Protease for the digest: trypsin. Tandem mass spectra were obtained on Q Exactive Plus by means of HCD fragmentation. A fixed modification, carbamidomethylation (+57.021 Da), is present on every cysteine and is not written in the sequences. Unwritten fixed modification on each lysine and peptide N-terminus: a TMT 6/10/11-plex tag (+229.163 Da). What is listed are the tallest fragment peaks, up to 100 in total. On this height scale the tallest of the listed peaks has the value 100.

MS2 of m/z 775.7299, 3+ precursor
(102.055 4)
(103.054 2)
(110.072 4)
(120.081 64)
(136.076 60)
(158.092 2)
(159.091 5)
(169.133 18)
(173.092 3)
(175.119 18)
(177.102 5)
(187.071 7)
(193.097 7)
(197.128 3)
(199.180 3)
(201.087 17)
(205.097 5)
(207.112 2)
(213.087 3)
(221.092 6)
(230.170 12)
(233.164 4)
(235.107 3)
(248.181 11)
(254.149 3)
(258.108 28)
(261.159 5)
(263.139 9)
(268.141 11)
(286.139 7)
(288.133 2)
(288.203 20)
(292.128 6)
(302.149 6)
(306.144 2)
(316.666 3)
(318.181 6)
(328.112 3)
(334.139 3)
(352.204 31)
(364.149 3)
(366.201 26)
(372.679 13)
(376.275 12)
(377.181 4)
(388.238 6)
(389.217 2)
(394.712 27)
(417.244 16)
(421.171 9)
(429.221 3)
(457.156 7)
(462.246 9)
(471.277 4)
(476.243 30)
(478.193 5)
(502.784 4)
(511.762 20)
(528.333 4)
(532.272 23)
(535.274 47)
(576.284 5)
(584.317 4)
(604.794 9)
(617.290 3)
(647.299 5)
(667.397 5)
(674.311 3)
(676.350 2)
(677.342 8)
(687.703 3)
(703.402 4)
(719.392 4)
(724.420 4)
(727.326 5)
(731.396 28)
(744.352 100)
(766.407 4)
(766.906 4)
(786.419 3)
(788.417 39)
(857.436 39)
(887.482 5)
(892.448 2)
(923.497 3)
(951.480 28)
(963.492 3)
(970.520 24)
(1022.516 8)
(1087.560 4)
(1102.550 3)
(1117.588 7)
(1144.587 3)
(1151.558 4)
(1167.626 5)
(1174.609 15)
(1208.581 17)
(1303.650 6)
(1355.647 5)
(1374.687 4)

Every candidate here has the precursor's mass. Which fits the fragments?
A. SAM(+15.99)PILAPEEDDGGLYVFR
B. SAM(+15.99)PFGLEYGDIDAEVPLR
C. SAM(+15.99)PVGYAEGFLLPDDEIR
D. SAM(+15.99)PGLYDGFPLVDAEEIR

Option C.

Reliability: very strong, 99%
Annotation: 102.06 [immonium E]; 120.08 [immonium F]; 136.08 [immonium Y]; 158.09 [y(1)-NH3]; 169.13 [int. PV-CO]; 173.09 [int. AE-CO]; 175.12 [y(1)]; 177.10 [int. GF-CO]; 187.07 [int. EG]; 193.10 [int. GY-CO]; 197.13 [int. PV]; 201.09 [int. AE]; 205.10 [int. GF]; 207.11 [int. YA-CO]; 213.09 [int. PD]; 221.09 [int. GY]; 230.17 [whole tag]; 233.16 [int. FL-CO]; 235.11 [int. YA]; 254.15 [int. PVG]; 258.11 [int. AEG]; 261.16 [int. FL]; 288.20 [y(2)]; 292.13 [int. GYA]; 318.18 [int. GFL]; 328.11 [int. PDD]; 334.14 [int. EGF]; 364.15 [int. YAE]; 372.68 [y(6)++]; 388.24 [b(2)]; 417.24 [y(3)]; 421.17 [int. GYAE]; 429.22 [y(7)++]; 457.16 [int. PDDE]; 471.28 [b(3)-CH4SO]; 532.27 [y(4)]; 535.27 [b(3)]; 617.29 [int. PVGYAE]; 647.30 [y(5)]; 667.40 [b(5)-CH4SO]; 703.40 [a(5)]; 724.42 [b(6)-CH4SO]; 727.33 [y(6)-NH3]; 731.40 [b(5)]; 744.35 [y(6)]; 788.42 [b(6)]; 857.44 [y(7)]; 887.48 [b(7)-CH4SO]; 951.48 [b(7)]; 970.52 [y(8)]; 1022.52 [b(8)]; 1087.56 [b(9)-CH4SO]; 1117.59 [y(9)]; 1144.59 [b(10)-CH4SO]; 1151.56 [b(9)]; 1174.61 [y(10)]; 1208.58 [b(10)]; 1303.65 [y(11)]; 1355.65 [b(11)]; 1374.69 [y(12)]